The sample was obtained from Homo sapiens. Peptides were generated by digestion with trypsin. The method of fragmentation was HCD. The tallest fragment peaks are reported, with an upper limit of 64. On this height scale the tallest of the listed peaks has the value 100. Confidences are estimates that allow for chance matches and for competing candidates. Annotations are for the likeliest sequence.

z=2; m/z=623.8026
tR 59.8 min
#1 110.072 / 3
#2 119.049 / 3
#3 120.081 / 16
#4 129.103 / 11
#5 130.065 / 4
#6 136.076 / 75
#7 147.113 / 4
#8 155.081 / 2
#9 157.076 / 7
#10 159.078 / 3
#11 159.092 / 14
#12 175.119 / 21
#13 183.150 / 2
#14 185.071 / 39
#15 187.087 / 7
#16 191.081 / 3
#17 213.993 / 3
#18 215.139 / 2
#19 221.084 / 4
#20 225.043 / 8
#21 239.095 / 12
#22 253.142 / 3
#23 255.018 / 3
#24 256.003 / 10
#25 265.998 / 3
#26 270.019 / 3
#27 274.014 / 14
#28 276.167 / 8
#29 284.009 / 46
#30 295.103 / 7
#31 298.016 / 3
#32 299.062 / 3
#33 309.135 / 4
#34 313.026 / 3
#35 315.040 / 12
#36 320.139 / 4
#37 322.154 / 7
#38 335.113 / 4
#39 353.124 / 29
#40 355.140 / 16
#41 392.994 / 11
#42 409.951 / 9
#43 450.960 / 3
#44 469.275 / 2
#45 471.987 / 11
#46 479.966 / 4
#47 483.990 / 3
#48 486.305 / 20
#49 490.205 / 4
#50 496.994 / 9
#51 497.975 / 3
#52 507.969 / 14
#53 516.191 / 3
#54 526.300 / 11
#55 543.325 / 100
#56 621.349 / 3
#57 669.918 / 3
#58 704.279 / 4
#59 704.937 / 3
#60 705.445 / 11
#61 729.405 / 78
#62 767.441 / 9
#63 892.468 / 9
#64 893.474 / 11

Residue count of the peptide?
The peptide has 10 residues.

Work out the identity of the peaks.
{"y1+": 175.119, "y2+": 276.167, "y4+": 486.305, "y5+": 543.325, "y6+": 729.405, "y7+": 892.468, "b3+": 355.140, "b5+": 704.279, "y4-NH3+": 469.275, "y5-NH3+": 526.300, "int(GP)": 155.081, "int(IT)": 215.139, "immonium Y": 136.076, "immonium W": 159.092}

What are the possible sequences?
[Gln->pyro-Glu]-QGWYWGPITR
Estimated confidence: high, 99%
Other possibilities: -

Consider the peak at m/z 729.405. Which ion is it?
The ion y6+ gives the peak at m/z 729.405; it corresponds to the last 6 residues (WGPITR), charge 1+.

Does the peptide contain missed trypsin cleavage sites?
Zero missed sites.

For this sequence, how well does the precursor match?
Theory gives m/z 623.8038; the error is then -2.0 ppm.

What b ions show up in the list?
b3 and b5.